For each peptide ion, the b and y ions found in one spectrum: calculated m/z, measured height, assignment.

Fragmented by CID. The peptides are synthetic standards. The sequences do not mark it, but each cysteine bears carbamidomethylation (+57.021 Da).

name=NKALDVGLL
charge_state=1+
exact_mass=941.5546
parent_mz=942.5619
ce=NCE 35
Mass,RA,label
314.182,20,b3+
427.266,90,b4+
542.293,220,b5+
629.387,30,y6+
641.362,470,b6+
698.383,140,b7+
700.424,30,y7+
811.467,1000,b8+
828.519,30,y8+
END

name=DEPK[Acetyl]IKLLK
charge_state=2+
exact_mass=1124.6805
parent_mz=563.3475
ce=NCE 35
Mass,RA,label
245.077,40,b2+
260.197,10,y2+
373.281,30,y3+
441.313,1000,y7++
501.376,30,y4+
505.834,100,y8++
512.235,20,b4+
614.460,30,y5+
625.319,20,b5+
753.414,10,b6+
784.565,20,y6+
866.498,30,b7+
881.618,210,y7+
979.582,60,b8+
END

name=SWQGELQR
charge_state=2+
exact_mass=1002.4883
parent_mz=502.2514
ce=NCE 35
Mass,RA,label
175.119,132,y1+
274.119,566,b2+
303.178,94,y2+
365.696,170,y6++
402.177,453,b3+
416.262,151,y3+
458.735,57,y7++
459.199,76,b4+
545.304,57,y4+
588.241,57,b5+
602.326,812,y5+
701.325,38,b6+
730.384,1000,y6+
829.384,57,b7+
END

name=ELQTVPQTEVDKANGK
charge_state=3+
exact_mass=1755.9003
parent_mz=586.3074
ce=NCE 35
Mass,RA,label
243.134,20,b2+
371.193,10,b3+
517.309,20,y5+
571.309,30,b5+
593.807,1000,y11++
632.336,10,y6+
643.341,190,y12++
693.865,470,y13++
731.405,20,y7+
757.894,170,y14++
961.495,50,y9+
END

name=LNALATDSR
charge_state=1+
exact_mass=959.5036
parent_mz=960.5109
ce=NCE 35
Mass,RA,label
299.171,350,b3+
377.178,210,y3+
412.255,40,b4+
478.226,330,y4+
483.293,250,b5+
549.263,550,y5+
584.340,170,b6+
662.347,380,y6+
699.367,230,b7+
733.384,1000,y7+
786.399,330,b8+
847.427,300,y8+
END

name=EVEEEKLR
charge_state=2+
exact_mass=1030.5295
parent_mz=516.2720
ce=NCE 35
Mass,RA,label
175.119,150,y1+
229.118,140,b2+
273.174,20,y4++
288.203,330,y2+
337.695,130,y5++
358.161,50,b3+
372.674,40,b6++
402.217,690,y6++
416.298,1000,y3+
451.751,650,y7++
487.203,130,b4+
545.341,530,y4+
616.246,90,b5+
674.383,530,y5+
744.341,30,b6+
803.426,820,y6+
857.425,100,b7+
902.494,30,y7+
END

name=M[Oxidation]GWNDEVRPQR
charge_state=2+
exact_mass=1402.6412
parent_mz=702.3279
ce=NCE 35
Mass,RA,label
303.178,27,y2+
328.204,200,y5++
391.143,160,b3+
392.725,720,y6++
400.230,1000,y3+
450.238,147,y7++
502.716,80,b8++
505.186,80,b4+
507.260,93,y8++
551.243,27,b9++
556.331,387,y4+
600.299,240,y9++
615.272,133,b10++
620.213,840,b5+
628.810,280,y10++
655.400,880,y5+
749.256,173,b6+
784.442,1000,y6+
848.324,67,b7+
899.469,53,y7+
1004.425,600,b8+
1013.512,27,y8+
1101.478,40,b9+
1229.537,253,b10+
1256.613,67,y10+
END

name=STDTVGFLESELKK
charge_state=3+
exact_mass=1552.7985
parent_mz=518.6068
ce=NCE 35
Mass,RA,label
189.087,60,b2+
388.292,10,y3+
405.162,20,b4+
423.750,60,y7++
504.230,20,b5+
525.795,20,y9++
575.329,50,y10++
604.366,40,y5+
625.853,110,y11++
683.367,1000,y12++
733.409,70,y6+
846.493,20,y7+
END